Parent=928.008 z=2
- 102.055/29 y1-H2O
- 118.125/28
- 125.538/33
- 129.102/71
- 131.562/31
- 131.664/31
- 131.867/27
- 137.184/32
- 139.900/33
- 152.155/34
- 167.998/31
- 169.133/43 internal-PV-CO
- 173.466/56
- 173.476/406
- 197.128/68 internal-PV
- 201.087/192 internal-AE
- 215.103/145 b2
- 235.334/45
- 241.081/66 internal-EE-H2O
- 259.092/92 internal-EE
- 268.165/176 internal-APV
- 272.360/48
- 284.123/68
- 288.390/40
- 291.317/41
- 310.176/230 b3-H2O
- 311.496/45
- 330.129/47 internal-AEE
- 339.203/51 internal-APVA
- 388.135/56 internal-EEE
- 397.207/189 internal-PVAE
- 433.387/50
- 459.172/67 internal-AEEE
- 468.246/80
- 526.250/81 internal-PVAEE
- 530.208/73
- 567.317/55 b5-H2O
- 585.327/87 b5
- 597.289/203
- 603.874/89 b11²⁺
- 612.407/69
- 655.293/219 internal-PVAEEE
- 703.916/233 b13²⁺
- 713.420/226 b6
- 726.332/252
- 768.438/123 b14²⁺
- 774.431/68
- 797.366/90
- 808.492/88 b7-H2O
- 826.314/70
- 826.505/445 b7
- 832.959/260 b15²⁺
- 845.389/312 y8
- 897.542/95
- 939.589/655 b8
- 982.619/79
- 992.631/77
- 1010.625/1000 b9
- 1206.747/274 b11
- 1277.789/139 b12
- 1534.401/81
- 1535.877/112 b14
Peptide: (+42.01)-ATLKEKLIAPVAEEEAT, probability 0.99
PTMs: acetylation on the N-terminus | Matched intensity: 71% | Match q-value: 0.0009 | Protein: L-lactate dehydrogenase B chain (LDHB, P07195) | Location: 2-18 | Organism: Homo sapiens | Measured neutral mass: 1854.001 Da | Order not shown by the fragments: A1-T2, L3-E5, P10-V11, A16-T17

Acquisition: Origin (species): Homo sapiens. Cells lysed, HLA-DQ purified with anti-DQ antibody (SPV-L3), peptides eluted with acetic acid, RP-HPLC fractionated, concatenated fractions analysed by nanoLC on Orbitrap Fusion, data-dependent acquisition. Conditions of this sample: material: B lymphoblastoid cells (EBV-transformed), HLA-DQ8 immunopurified peptides; extract: anti-HLA-DQ immunoaffinity, acid elution. Peptides analyzed as is, no protease digest. These spectra were measured on Orbitrap Fusion.